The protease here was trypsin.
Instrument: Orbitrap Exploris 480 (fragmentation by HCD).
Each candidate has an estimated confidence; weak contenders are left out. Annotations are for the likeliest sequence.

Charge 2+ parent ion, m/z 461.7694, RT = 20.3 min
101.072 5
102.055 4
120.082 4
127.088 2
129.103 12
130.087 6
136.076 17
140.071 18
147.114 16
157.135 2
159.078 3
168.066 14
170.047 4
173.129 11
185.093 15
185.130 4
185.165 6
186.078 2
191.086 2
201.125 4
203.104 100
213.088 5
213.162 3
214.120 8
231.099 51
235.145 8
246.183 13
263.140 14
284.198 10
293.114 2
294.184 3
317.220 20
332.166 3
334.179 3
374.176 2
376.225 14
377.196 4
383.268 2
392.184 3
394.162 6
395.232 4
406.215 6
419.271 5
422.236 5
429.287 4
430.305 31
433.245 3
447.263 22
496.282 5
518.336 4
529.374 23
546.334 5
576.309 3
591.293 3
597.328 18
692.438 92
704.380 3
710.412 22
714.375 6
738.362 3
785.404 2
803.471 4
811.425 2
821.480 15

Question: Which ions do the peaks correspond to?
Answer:
a2	203.10
y6	692.44
b2	231.10
y4	430.31
y5	529.37
int. YVLA	447.26
y3	317.22
immonium Y	136.08
y1	147.11
y7	821.48
int. YVL	376.23
int. YV	263.14
y2	246.18
y1-H2O	129.10
int. VLA	284.20
int. YV-CO	235.15
b3	394.16
y1-NH3	130.09
int. VL-CO	185.17
b2-H2O	213.09
immonium E	102.06
int. LA	185.13
y7-H2O	803.47
int. VL	213.16
int. EYV	392.18
int. VLAV	383.27
int. EYV-H2O	374.18
int. EY	293.11
int. LA-CO	157.14

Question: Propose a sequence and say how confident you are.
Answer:
#1 TEYVLAVK (99%)

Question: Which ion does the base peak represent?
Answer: m/z: 203.104 | Ion: a2 | Description: the first 2 residues (TE), charge 1+, minus CO

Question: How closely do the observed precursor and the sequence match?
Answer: Expected m/z 461.7658; deviation +7.7 ppm.